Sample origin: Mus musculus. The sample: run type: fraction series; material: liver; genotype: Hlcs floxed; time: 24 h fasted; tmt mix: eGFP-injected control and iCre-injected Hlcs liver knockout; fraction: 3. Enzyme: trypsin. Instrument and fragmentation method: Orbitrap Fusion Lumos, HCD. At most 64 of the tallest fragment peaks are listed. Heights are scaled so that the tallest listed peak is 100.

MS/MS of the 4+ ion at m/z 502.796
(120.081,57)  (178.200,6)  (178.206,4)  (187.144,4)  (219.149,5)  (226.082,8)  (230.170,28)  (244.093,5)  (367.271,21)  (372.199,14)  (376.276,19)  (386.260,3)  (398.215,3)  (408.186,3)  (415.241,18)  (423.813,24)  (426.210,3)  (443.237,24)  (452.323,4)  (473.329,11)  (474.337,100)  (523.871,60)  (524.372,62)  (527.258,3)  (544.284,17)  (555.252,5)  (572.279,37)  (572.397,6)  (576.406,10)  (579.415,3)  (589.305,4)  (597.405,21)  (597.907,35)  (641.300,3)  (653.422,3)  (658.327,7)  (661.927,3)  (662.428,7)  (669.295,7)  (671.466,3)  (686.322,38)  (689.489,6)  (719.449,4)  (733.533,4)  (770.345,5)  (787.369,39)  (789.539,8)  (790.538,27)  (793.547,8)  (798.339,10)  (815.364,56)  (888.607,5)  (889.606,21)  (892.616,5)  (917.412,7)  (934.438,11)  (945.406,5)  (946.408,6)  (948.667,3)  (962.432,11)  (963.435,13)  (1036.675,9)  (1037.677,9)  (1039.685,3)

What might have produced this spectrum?
#1 RTNAENEFVTIK(+229.16)K(+229.16), 99%

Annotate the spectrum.
120.081 = imm F | 226.082 = EN-H2O internal | 230.170 = tag ion | 244.093 = EN internal | 367.271 = y2++ | 372.199 = b3 | 376.276 = y1 | 408.186 = b7++ | 415.241 = a4 | 423.813 = y3++ | 426.210 = b4-NH3 | 443.237 = b4 | 474.337 = y4++ | 523.871 = y5++ | 524.372 = y5++ isotope | 544.284 = a5 | 555.252 = b5-NH3 | 572.279 = b5 | 572.397 = TIK(+229.16) internal | 597.405 = y6++ | 658.327 = a6 | 661.927 = y7++ | 669.295 = b6-NH3 | 671.466 = VTIK(+229.16) internal | 686.322 = b6 | 733.533 = y2 | 787.369 = a7 | 798.339 = b7-NH3 | 815.364 = b7 | 934.438 = a8 | 945.406 = b8-NH3 | 946.408 = b8-NH3 isotope | 962.432 = b8 | 963.435 = b8 isotope

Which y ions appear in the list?
y1, y2, y3, y4, y5, y6 and y7.

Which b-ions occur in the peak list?
b3, b4, b5, b6, b7 and b8.

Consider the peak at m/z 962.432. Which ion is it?
That's b8 at m/z 962.432, in other words the first 8 residues (RTNAENEF), charge 1+.

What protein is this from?
Keratin, type II cytoskeletal 1 (Krt1, P04104), residues 285 to 297 (shared; other genes: 1).